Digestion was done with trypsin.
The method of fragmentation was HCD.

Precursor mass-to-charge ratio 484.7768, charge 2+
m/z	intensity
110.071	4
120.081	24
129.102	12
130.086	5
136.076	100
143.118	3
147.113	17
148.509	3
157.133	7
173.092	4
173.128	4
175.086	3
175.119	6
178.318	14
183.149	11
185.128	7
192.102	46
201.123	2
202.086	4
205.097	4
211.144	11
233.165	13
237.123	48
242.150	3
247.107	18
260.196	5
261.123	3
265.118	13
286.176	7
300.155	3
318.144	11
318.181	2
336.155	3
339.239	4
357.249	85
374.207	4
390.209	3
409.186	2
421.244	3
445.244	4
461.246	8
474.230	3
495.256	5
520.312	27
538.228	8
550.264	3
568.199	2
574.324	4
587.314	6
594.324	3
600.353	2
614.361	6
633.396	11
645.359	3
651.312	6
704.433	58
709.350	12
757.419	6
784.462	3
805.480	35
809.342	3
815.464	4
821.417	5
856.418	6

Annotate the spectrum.
y1 +K	147.113
y2 +I	260.196
y3 +P	357.249
y4 +Y	520.312
y5 +L	633.396
y6 +A	704.433
y7 +T	805.480
b2 +YT	265.118
b3 +A	336.155
b6 +LYP	709.350
y1-H2O	129.102
y1-NH3	130.086
y3-H2O	339.239
b2-H2O	247.107
b3-H2O	318.144
a2	237.123
AL-CO internal	157.133
TA internal	173.092
PI-CO internal	183.149
AL internal	185.128
PI internal	211.144
YP internal	261.123
TAL internal	286.176
LYP internal	374.207
ALYP internal	445.244
immonium Y	136.076

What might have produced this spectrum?
YTALYPIK (confident, 99%)
Likely co-fragmented peptide: FGLLEM(+15.99)SR, charge 2, m/z 484.75; its peaks: y1 175.119, b2 205.097, b3 318.181, y3 409.186, y4 538.228, y5 651.312, y7 821.417